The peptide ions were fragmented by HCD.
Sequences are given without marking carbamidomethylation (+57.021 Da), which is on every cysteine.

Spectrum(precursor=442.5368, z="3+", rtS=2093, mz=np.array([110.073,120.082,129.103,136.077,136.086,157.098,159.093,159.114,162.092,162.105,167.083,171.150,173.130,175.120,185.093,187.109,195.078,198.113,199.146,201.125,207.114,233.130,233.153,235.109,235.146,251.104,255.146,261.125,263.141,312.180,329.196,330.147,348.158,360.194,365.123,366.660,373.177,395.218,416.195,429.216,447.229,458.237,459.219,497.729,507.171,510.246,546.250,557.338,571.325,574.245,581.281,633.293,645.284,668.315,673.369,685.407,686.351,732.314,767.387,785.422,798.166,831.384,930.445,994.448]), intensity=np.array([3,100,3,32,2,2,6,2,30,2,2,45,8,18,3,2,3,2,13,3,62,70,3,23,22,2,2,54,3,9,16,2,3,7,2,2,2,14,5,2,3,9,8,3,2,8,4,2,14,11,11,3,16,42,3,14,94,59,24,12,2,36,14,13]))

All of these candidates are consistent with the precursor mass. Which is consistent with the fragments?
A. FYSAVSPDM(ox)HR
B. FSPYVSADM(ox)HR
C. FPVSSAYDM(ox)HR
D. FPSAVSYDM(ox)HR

The peptide is FSPYVSADM(ox)HR (B). Compare the matched b and y ions: 4 for A, 13 for B, 4 for C and 6 for D.

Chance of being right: 99%
Peak labels: 120.082 = F immonium | 233.130 = int(PY-CO) | 207.114 = a2 | 732.314 = y6 | 261.125 = int(PY) | 668.315 = y6-CH4SO | 831.384 = y7 | 136.077 = Y immonium | 767.387 = y7-CH4SO | 235.109 = b2 | 235.146 = int(YV-CO) | 175.120 = y1 | 645.284 = y5 | 395.218 = y3-CH4SO | 930.445 = y8-CH4SO | 994.448 = y8 | 574.245 = y4 | 581.281 = y5-CH4SO | 312.180 = y2 | 459.219 = y3 | 510.246 = y4-CH4SO | 360.194 = int(PYV) | 416.195 = y7++ | 546.250 = y9++ | 348.158 = int(SPY) | 185.093 = int(SP) | 263.141 = int(YV) | 497.729 = y8++ | 633.293 = int(PYVSAD) | 447.229 = int(SPYV) | 110.073 = H immonium | 330.147 = int(SPY-H2O) | 157.098 = int(SP-CO) | 187.109 = int(VS) | 366.660 = y6++ | 159.114 = int(VS-CO) | 167.083 = int(SP-H2O) | 373.177 = int(VSAD)